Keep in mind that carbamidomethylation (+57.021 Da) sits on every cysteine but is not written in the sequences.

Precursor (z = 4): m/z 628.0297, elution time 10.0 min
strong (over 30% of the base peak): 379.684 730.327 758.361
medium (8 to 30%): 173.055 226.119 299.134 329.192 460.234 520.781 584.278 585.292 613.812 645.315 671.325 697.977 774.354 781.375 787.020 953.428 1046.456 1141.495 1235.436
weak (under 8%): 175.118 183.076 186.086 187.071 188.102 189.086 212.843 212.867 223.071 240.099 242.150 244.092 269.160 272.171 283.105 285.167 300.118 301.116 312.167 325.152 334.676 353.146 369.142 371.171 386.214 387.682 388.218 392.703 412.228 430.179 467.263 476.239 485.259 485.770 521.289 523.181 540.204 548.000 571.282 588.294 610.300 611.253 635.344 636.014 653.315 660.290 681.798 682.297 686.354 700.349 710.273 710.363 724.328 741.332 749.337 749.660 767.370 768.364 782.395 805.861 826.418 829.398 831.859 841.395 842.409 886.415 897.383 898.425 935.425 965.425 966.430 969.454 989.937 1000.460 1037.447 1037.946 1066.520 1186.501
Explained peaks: 175.12 (y1 +R), 272.17 (y2 +P), 329.19 (y3 +G), 460.23 (y4 +M), 588.29 (y5 +Q), 645.32 (y6 +G), 758.36 (y7 +P(+15.99)), 379.68 (y7^2+), 829.40 (y8 +A), 886.42 (y9 +G), 1000.46 (y10 +N), 173.06 (b2 +GD), 244.09 (b3 +A), 301.12 (b4 +G), 767.37 (b9), 953.43 (b11 +GE), 312.17 (y3-17), 741.33 (y7-17), 371.17 (y7-17^2+), 283.11 (b4-18), 935.43 (b11-18), 681.80 (b16-18^2+), 682.30 (b16-17^2+), 831.86 (b19-18^2+), 226.12 (internal AGP), 299.13 (internal P(+15.99)GQ), 300.12 (internal GEP(+15.99)), 467.26 (internal PAGP(+15.99)K)
Shortlist:
#1 GDAGPAGP(+15.99)KGEP(+15.99)GSP(+15.99)GENGAP(+15.99)GQMGPR (confidence 35%)
#2 GDAGP(+15.99)AGPKGEP(+15.99)GSP(+15.99)GENGAP(+15.99)GQMGPR (confidence 35%)
Observed mass: 2508.090 Da

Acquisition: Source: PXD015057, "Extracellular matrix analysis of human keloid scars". In terms of species, the sample is from Homo sapiens. Experimental condition: material: dermis (de-epithelialized skin); extract: 4 M guanidine hydrochloride (integral ECM fraction). Peptides were produced with trypsin as the protease. Run on Q Exactive.